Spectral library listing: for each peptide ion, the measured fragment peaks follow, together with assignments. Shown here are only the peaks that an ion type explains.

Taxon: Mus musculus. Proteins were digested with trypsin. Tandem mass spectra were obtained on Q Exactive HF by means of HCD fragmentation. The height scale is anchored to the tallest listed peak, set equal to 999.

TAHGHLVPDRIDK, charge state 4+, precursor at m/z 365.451
110.07 ... 387 = imm. H
129.10 ... 333 = y1-H2O
130.09 ... 315 = y1-NH3
145.10 ... 609 = a2
147.11 ... 294 = y1
155.08 ... 69 = b2-H2O
167.09 ... 76 = internal-HG-CO
173.09 ... 129 = b2
195.09 ... 181 = internal-HG
213.09 ... 66 = internal-PD
252.62 ... 119 = b5++
266.17 ... 62 = y4++
309.16 ... 130 = b6++
322.43 ... 110 = y11++++
332.15 ... 307 = internal-HGH
340.19 ... 61 = y12++++
363.20 ... 103 = y6-H2O++
363.70 ... 58 = y6-NH3++
369.19 ... 100 = internal-PDR
372.21 ... 858 = y6++
385.22 ... 59 = internal-DRI
403.18 ... 167 = internal-AHGH
421.74 ... 59 = y7++
429.57 ... 99 = y11+++
445.23 ... 348 = internal-HGHL
476.24 ... 133 = a5
486.22 ... 111 = b5-H2O
500.25 ... 75 = internal-DRID
504.23 ... 221 = b5
531.33 ... 112 = y4
597.30 ... 436 = internal-PDRID
617.32 ... 182 = b6
646.35 ... 170 = y5
725.39 ... 73 = y6-H2O
726.38 ... 114 = y6-NH3
743.40 ... 999 = y6
Conf.: 0.99

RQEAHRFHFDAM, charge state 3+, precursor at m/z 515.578
101.07 ... 76 = imm. Q
102.06 ... 55 = imm. E
104.05 ... 181 = imm. M
110.07 ... 186 = imm. H
112.09 ... 47 = imm. R-NH3
120.08 ... 461 = imm. F
150.06 ... 426 = y1
221.10 ... 128 = y2
389.71 ... 130 = b6++
414.21 ... 88 = b3
463.24 ... 68 = b7++
509.91 ... 46 = p-NH3+++
523.26 ... 86 = b8-NH3++
531.77 ... 646 = b8++
605.31 ... 101 = b9++
654.31 ... 190 = b10-NH3++
662.82 ... 999 = b10++
698.34 ... 168 = b11++
Conf.: 0.99